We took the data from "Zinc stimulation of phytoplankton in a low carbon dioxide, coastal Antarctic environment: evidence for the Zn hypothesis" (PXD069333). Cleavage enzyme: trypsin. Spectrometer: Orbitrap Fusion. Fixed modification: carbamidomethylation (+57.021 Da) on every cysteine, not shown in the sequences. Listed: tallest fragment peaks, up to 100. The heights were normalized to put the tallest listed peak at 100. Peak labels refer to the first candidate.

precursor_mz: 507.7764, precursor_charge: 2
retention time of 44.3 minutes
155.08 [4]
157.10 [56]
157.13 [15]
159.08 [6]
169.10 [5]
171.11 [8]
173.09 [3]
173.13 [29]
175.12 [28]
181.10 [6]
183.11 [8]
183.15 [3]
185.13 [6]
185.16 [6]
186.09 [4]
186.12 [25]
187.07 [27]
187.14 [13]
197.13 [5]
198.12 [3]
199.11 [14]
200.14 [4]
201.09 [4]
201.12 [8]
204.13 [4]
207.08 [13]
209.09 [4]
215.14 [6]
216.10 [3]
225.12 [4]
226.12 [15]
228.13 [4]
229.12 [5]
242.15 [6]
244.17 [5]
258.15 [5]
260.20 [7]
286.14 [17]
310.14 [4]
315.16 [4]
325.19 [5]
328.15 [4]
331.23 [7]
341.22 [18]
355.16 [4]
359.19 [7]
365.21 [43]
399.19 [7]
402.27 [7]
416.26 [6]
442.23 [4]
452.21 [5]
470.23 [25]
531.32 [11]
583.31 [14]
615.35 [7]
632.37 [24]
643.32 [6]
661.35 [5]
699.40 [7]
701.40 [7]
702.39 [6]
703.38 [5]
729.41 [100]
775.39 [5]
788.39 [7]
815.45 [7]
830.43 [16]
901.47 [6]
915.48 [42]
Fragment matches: {"729.41": "y7", "157.10": "b2", "365.21": "y7^2", "915.48": "y9", "632.37": "y6", "286.14": "b3", "583.31": "int. PTEAAL", "531.32": "y5", "399.19": "int. PTEA", "260.20": "y2", "331.23": "y3", "402.27": "y4", "258.15": "a3", "328.15": "int. EPT", "310.14": "int. EPT-H2O"}
Proposed peptides: {"VGEPTEAALK": "99%"}
Precursor mass error: -1.1 ppm
Matched intensity: 43%
Backbone bonds with an ion: 8 of 9
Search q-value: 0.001
Stretches of unproven order: L9-K10